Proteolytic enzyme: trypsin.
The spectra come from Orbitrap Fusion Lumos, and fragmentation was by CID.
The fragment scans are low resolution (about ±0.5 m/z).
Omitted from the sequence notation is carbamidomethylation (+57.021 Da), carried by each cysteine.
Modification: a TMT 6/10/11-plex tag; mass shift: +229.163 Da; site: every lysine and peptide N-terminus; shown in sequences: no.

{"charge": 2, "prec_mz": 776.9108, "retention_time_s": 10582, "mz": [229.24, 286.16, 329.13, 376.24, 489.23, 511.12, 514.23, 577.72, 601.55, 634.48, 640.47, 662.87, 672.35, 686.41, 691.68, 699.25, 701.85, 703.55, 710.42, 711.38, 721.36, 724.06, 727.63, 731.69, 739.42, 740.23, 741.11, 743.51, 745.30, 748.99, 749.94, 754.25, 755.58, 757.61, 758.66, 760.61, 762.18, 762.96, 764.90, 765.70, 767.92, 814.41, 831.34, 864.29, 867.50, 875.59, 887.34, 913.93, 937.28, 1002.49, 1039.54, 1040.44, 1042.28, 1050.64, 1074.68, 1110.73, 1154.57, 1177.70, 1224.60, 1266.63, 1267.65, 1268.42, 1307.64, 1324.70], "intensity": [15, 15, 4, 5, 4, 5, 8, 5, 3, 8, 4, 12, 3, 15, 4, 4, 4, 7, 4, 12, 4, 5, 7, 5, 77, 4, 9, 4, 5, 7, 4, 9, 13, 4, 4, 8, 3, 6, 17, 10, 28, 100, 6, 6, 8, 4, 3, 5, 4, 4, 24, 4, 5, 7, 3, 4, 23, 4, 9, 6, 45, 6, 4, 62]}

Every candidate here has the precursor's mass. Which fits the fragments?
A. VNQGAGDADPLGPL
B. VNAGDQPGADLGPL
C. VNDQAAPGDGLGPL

Result: B, VNAGDQPGADLGPL.

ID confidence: 99%
Peaks accounted for:
- y2, 229.24
- y3, 286.16
- y5, 514.23
- y8, 739.42
- y9, 867.50
- y13, 1224.60
- b1, 329.13
- b5, 686.41
- b6, 814.41
- b10, 1154.57
- b11, 1267.65
- b12, 1324.70
- y8-H2O, 721.36
- b12-NH3, 1307.64
- y11 or b9, 1039.54
- p-H2O(2+), 767.92
- y8 iso1, 740.23